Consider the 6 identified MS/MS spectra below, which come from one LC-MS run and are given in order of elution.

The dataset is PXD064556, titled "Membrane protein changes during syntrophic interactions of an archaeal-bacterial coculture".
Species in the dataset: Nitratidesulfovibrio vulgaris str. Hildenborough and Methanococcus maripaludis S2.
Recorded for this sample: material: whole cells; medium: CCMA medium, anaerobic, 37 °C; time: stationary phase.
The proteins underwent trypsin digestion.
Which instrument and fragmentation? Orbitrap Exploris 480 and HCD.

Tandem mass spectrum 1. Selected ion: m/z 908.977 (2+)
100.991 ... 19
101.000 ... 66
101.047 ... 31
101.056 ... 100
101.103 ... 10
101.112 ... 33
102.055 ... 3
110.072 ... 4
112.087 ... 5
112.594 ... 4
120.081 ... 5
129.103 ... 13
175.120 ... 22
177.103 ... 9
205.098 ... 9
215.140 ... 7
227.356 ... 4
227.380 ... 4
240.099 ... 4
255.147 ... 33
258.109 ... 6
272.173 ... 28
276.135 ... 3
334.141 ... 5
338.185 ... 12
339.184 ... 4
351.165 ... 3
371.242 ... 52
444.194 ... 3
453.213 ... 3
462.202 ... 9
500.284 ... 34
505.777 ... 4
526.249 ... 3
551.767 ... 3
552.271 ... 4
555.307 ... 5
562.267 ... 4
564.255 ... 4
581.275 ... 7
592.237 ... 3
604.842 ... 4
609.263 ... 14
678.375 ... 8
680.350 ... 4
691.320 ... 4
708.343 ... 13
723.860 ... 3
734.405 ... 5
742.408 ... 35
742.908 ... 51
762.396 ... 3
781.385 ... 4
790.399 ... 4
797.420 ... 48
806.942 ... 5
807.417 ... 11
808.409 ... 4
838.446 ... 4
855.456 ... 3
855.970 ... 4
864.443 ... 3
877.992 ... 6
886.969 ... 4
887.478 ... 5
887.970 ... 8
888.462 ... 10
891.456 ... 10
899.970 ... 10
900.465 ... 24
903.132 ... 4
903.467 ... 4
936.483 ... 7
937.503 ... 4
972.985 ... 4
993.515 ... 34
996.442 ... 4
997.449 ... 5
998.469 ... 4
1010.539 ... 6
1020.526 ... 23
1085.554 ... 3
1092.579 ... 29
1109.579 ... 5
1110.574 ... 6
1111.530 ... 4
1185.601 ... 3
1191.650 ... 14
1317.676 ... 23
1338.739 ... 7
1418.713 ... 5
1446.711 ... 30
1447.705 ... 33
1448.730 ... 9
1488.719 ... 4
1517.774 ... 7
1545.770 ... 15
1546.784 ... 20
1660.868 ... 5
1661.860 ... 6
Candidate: GFEQFVVGRPAEEVPR
Probability correct: 99%
Not ruled out: none
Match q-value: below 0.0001
Peak labels: 102.055 (immonium E), 112.087 (immonium R-NH3), 120.081 (immonium F), 175.120 (y1+), 177.103 (a2+), 205.098 (b2+), 240.099 (internal EQ-H2O), 255.147 (y2-NH3+), 258.109 (internal EQ), 272.173 (y2+), 276.135 (internal QF), 334.141 (b3+), 371.242 (y3+), 444.194 (b4-H2O+), 462.202 (b4+), 500.284 (y4+), 505.777 (y9++), 555.307 (y10++), 581.275 (a5+), 592.237 (b5-NH3+), 604.842 (y11++), 609.263 (b5+), 678.375 (y12++), 691.320 (b6-NH3+), 708.343 (b6+), 723.860 (b13++), 742.408 (y13++), 742.908 (y13++ isotope), 797.420 (y7+), 806.942 (y14++), 807.417 (b7+), 899.970 (parent-H2O++), 900.465 (parent-NH3++), 936.483 (y8-NH3+), 993.515 (y9-NH3+), 1010.539 (y9+), 1020.526 (b9+), 1092.579 (y10-NH3+), 1191.650 (y11-NH3+), 1317.676 (b12+), 1338.739 (y12-NH3+), 1418.713 (a13+), 1446.711 (b13+), 1447.705 (b13+ isotope), 1517.774 (a14+), 1545.770 (b14+), 1546.784 (b14+ isotope)

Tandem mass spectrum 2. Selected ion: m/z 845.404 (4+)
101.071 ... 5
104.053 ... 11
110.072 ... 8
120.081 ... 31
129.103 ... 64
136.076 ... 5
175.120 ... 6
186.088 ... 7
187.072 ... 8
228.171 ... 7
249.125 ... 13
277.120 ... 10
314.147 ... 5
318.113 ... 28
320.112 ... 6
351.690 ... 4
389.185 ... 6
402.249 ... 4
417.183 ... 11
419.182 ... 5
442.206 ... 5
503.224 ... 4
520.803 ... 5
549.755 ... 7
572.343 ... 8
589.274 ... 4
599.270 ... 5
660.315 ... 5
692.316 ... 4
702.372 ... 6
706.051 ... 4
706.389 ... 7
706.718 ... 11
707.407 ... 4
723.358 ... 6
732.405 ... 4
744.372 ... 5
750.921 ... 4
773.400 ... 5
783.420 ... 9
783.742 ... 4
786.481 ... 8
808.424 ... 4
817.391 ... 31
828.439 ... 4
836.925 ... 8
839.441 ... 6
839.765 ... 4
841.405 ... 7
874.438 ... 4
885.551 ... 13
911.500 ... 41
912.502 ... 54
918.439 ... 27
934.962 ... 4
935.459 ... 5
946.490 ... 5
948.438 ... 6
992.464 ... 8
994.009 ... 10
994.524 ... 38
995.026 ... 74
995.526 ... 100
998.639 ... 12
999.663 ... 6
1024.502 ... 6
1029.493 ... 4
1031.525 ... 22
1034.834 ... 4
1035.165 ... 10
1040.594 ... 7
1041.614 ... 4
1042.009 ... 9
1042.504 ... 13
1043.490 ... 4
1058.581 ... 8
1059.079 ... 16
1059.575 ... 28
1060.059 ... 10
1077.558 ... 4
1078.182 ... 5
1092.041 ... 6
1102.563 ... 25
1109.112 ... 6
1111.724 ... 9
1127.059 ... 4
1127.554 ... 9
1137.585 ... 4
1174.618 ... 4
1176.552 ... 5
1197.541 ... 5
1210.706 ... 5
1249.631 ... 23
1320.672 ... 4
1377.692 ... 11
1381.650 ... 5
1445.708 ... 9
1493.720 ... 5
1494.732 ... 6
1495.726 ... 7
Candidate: FEDGQQHNGLAVVDANTHPMGLVMDYHLNR
Probability correct: 90%
Not ruled out: none
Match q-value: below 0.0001
Peak labels: 101.071 (immonium Q), 104.053 (immonium M), 110.072 (immonium H), 120.081 (immonium F), 136.076 (immonium Y), 175.120 (y1+), 249.125 (a2+), 277.120 (b2+), 351.690 (y5++), 402.249 (y3+), 599.270 (b11++), 702.372 (y5+), 723.358 (y12++), 817.391 (y6+), 934.962 (y16++), 935.459 (y16++ isotope), 948.438 (y7+), 992.464 (y17++), 1029.493 (y8-H2O+), 1034.834 (y28+++), 1035.165 (y28+++ isotope), 1042.009 (y18++), 1042.504 (y18++ isotope), 1127.059 (y20++), 1127.554 (y20++ isotope), 1197.541 (b11+), 1445.708 (y12+)
Probable co-eluting peptide: GEMVKPFEDAAFGLKPGEVSAPVR/3 at m/z 844.44, with 187.072 (b2+), 318.113 (b3+), 417.183 (b4+), 911.500 (y9+), 918.439 (b8+)

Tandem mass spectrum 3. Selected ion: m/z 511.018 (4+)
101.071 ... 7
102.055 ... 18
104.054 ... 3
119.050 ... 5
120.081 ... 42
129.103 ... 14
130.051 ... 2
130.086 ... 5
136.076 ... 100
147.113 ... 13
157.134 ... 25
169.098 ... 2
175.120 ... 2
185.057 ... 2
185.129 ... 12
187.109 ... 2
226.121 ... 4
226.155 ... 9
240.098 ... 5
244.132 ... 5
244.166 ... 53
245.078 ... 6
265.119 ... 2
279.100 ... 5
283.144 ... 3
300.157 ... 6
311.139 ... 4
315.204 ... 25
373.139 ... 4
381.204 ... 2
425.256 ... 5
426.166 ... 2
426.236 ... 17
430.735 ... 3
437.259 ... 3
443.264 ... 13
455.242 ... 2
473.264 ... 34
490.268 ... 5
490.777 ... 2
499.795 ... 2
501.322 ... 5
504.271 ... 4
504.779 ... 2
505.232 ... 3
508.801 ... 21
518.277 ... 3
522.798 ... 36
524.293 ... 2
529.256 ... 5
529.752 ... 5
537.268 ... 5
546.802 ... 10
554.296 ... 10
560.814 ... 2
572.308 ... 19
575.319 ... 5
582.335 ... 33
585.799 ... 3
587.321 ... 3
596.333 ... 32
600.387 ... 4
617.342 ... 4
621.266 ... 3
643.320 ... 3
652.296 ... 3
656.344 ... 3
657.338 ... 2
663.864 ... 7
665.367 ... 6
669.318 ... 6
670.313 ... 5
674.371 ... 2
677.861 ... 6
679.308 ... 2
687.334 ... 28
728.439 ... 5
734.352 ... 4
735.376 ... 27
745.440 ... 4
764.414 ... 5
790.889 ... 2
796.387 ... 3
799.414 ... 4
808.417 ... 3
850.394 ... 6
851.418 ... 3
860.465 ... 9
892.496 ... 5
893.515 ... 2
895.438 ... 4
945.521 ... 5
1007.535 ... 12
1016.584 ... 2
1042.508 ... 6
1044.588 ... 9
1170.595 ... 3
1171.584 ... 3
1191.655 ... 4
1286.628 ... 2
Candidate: ALDKFVRDVFYDEQAPK
Probability correct: 99%
Not ruled out: none
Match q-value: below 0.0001
Peak labels: 101.071 (immonium Q), 102.055 (immonium E), 120.081 (immonium F), 129.103 (y1-H2O+), 130.086 (y1-NH3+), 136.076 (immonium Y), 147.113 (y1+), 157.134 (a2+), 169.098 (internal AP), 185.129 (b2+), 226.155 (y2-H2O+), 244.132 (internal DK), 244.166 (y2+), 245.078 (internal DE), 279.100 (internal YD), 283.144 (internal FY-CO), 300.157 (b3+), 311.139 (internal FY), 315.204 (y3+), 373.139 (internal DEQ), 426.166 (internal FYD), 426.236 (y4-NH3+), 443.264 (y4+), 473.264 (b8++), 490.268 (internal DKFV), 518.277 (internal FVRD), 522.798 (b9++), 554.296 (y5-H2O+), 572.308 (y5+), 575.319 (b5+), 587.321 (b10-H2O++), 596.333 (b10++), 657.338 (y16+++), 669.318 (y6-H2O+), 670.313 (y6-NH3+), 677.861 (b11++), 687.334 (y6+), 735.376 (b12++), 790.889 (b13-H2O++), 850.394 (y7+), 945.521 (b8+), 1044.588 (b9+), 1191.655 (b10+)

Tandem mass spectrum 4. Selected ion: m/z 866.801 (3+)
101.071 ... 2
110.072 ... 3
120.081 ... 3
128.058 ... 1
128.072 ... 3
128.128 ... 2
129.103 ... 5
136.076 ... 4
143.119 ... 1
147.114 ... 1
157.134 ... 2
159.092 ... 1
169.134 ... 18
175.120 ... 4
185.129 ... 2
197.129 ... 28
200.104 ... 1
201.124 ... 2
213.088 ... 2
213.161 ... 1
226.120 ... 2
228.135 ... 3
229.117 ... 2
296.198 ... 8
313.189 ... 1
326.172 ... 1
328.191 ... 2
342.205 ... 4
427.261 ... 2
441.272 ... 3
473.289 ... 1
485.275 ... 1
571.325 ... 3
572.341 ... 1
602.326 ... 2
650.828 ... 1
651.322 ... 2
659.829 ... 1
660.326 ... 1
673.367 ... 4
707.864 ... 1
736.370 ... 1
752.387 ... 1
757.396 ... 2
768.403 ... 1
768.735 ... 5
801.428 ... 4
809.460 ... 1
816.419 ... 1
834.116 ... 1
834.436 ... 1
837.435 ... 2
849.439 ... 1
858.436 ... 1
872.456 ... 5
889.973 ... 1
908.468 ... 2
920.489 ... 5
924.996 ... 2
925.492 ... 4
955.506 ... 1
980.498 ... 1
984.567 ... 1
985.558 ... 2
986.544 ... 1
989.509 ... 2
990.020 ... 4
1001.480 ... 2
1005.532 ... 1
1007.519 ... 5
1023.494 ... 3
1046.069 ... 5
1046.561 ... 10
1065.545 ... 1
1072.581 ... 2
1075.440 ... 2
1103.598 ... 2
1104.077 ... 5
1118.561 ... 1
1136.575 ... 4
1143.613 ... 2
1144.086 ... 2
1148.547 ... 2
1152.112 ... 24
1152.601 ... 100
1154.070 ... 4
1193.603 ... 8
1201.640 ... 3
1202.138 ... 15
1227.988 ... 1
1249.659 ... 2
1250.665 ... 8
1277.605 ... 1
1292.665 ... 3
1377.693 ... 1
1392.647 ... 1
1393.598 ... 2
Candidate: VPVPDLEAYRWSLSLAQAEQVAR
Probability correct: 99%
Not ruled out: none
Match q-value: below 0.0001
Peak labels: 101.071 (immonium Q), 136.076 (immonium Y), 159.092 (immonium W), 169.134 (a2+), 175.120 (y1+), 197.129 (b2+), 296.198 (b3+), 313.189 (internal LAQ), 326.172 (internal PDL), 473.289 (y4+), 602.326 (y5+), 673.367 (y6+), 768.403 (y20+++), 801.428 (y7+), 872.456 (y8+), 924.996 (y16++), 925.492 (y16++ isotope), 980.498 (y17-H2O++), 985.558 (y9+), 989.509 (y17++), 990.020 (b18-H2O++), 1046.069 (y18++), 1046.561 (y18++ isotope), 1072.581 (y10+), 1118.561 (b20-H2O++), 1152.112 (y20++), 1201.640 (y21++)
Probable co-eluting peptide: IDIVVWSPEIATYAR/2 at m/z 866.97, with 342.205 (b3+), 441.272 (b4+), 920.489 (y8+), 1007.519 (y9+), 1193.603 (y10+), 1292.665 (y11+)

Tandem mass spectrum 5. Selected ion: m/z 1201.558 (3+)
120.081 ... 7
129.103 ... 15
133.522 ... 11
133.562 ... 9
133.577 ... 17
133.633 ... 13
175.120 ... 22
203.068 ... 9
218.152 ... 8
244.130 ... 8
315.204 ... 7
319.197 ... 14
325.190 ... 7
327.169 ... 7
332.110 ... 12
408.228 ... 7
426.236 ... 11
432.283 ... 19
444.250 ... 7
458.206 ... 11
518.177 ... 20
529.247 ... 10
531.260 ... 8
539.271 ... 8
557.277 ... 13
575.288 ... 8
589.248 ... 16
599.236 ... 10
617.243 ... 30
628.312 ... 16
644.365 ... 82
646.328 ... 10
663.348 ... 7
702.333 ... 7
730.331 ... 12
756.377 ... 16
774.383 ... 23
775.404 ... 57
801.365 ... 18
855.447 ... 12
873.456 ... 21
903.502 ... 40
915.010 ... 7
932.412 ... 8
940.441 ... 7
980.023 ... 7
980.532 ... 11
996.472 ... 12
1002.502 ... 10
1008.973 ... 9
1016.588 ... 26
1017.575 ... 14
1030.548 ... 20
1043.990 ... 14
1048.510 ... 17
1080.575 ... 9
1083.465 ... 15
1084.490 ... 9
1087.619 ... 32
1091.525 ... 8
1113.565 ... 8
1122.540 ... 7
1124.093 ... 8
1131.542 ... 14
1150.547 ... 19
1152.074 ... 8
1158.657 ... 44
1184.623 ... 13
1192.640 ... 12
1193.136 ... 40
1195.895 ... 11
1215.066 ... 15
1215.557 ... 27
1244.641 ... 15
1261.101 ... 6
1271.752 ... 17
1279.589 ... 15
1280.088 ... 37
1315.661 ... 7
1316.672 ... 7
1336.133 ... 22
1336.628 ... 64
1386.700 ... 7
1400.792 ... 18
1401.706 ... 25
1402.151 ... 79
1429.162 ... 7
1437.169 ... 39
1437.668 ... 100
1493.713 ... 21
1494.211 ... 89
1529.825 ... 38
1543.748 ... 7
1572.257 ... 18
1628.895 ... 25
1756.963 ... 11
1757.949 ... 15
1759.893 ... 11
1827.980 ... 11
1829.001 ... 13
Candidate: SDEEGVLAMLEEGGVAHRFYLTDTEESSYPDR
Probability correct: 90%
Not ruled out: none
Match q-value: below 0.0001
Peak labels: 120.081 (immonium F), 175.120 (y1+), 203.068 (b2+), 332.110 (b3+), 518.177 (b5+), 589.248 (a6+), 599.236 (b6-H2O+), 617.243 (b6+), 702.333 (a7+), 730.331 (b7+), 801.365 (b8+), 932.412 (b9+), 1043.990 (y17++), 1083.465 (y9+), 1150.547 (y20++), 1195.895 (parent-NH3+++), 1215.066 (y21++), 1215.557 (y21++ isotope), 1279.589 (y22++), 1280.088 (y22++ isotope), 1336.133 (y23++), 1336.628 (y23++ isotope), 1437.169 (y25++), 1437.668 (y25++ isotope), 1493.713 (y26++)
Probable co-eluting peptide: VGSVTMAQVEEIAALKMPDLTAK/2 at m/z 1201.64, with 218.152 (y2+), 244.130 (b3+), 432.283 (y4+), 444.250 (b5+), 575.288 (b6+), 644.365 (y6+), 646.328 (b7+), 774.383 (b8+), 775.404 (y7+), 873.456 (b9+), 903.502 (y8+), 1002.502 (b10+), 1016.588 (y9+), 1131.542 (b11+), 1271.752 (y12+), 1315.661 (b13+), 1386.700 (b14+), 1400.792 (y13+), 1756.963 (y16+)

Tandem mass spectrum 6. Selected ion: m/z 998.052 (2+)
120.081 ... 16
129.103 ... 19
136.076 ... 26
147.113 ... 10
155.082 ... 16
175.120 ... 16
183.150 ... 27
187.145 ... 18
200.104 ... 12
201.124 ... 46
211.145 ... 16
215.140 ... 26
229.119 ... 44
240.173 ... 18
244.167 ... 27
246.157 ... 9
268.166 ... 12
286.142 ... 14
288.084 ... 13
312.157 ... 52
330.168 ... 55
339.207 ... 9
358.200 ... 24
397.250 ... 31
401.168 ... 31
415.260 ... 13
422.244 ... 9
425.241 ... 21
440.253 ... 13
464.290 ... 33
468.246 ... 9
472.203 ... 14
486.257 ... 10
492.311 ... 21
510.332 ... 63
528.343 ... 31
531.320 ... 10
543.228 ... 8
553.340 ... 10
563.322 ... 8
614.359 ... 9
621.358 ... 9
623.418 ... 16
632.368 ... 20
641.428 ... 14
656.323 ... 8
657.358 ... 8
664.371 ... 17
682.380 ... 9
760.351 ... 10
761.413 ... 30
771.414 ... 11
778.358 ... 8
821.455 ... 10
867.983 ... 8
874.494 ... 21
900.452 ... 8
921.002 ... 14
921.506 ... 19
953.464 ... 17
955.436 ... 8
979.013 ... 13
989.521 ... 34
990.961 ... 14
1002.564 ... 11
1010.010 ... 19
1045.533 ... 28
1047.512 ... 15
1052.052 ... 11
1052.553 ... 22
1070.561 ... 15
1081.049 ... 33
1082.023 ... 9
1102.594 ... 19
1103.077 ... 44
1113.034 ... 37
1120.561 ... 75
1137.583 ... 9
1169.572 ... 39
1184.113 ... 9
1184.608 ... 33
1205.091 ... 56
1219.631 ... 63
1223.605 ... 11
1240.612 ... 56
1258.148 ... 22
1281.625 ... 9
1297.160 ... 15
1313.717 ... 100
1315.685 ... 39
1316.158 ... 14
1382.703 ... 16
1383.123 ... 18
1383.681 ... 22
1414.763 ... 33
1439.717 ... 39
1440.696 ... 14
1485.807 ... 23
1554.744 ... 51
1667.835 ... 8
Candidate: EIGPIATPDVLQFAEGLPK
Probability correct: 90%
Not ruled out: none
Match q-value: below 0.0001
Peak labels: 120.081 (immonium F), 129.103 (y1-H2O+), 147.113 (y1+), 215.140 (a2+), 244.167 (y2+), 397.250 (y4-NH3+), 563.322 (b6-H2O+), 614.359 (y6+), 657.358 (y12++), 664.371 (b7-H2O+), 682.380 (b7+), 761.413 (y7+), 867.983 (y17-H2O++), 1002.564 (y9+), 1313.717 (y12+), 1414.763 (y13+), 1485.807 (y14+)
Probable co-eluting peptide: DITIDGYVMDIETGDLVK/2 at m/z 999.00, with 229.119 (b2+), 330.168 (b3+), 531.320 (y5+), 632.368 (y6+), 874.494 (y8+), 989.521 (y9+), 1120.561 (y10+), 1219.631 (y11+), 1382.703 (y12+), 1439.717 (y13+), 1554.744 (y14+), 1667.835 (y15+)